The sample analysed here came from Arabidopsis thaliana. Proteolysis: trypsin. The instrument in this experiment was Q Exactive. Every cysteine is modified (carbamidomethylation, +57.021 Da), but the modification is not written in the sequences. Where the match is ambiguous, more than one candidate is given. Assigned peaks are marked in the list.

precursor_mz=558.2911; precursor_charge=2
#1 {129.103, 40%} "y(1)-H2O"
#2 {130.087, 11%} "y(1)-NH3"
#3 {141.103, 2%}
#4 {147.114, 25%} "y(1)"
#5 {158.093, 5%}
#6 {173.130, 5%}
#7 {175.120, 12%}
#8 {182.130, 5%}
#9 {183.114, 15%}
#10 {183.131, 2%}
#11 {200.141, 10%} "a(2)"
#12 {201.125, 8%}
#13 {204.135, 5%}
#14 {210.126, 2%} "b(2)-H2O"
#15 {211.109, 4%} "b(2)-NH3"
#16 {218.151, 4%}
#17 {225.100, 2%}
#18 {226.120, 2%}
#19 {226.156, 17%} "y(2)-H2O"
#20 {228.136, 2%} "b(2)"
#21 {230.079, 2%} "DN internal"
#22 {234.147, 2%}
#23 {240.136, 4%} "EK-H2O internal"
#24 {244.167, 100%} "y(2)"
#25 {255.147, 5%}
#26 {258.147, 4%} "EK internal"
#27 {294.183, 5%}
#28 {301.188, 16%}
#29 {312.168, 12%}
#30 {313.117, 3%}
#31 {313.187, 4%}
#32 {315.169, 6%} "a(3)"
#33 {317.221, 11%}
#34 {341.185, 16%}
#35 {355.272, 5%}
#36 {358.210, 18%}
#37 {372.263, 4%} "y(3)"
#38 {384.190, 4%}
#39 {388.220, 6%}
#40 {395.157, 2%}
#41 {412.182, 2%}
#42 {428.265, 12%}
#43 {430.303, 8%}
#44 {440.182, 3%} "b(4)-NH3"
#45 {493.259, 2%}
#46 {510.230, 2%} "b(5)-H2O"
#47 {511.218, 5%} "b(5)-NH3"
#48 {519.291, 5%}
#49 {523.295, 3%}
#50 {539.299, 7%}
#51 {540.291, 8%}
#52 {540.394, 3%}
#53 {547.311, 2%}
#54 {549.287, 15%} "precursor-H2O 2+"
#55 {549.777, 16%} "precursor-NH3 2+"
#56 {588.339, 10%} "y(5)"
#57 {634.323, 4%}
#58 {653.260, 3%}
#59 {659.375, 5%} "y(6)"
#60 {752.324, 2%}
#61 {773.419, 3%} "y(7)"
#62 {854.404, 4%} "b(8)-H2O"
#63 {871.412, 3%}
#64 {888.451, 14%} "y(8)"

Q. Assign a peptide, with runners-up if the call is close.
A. QVDNASEKPK (0.99)

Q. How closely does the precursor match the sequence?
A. Calculated m/z: 558.2882; error: +5.2 ppm.

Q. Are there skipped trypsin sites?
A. It has none.

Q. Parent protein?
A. Protein translocase subunit SECA1, chloroplastic (SECA1, Q9SYI0), residues 999 to 1008 (not unique: other genes encoding it, 5).

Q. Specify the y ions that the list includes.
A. y1, y2, y3, y5, y6, y7 and y8.